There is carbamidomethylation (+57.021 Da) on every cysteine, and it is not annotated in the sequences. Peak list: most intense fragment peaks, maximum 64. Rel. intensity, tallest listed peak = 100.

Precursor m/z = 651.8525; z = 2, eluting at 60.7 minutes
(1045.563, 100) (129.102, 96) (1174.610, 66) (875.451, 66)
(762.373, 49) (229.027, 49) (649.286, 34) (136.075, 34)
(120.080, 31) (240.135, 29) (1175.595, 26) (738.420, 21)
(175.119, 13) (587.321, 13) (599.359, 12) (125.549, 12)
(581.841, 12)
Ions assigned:
175.119,y1+
649.286,y4+
762.373,y5+
875.451,y6+
1045.563,y8+
1174.610,y9+
240.135,b2-H2O+
Peptide: KEGLLLWCQR
Certainty: 99%
Mods: only the fixed ones
Chemical formula: C58H95N17O15S
Backbone bonds with an ion: 6 of 9
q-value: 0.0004

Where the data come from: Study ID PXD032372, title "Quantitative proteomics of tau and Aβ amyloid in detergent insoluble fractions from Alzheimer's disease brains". The sample material stems from Homo sapiens. Digestion: Lys-N. Mass spectrometer Orbitrap Eclipse, fragmentation HCD.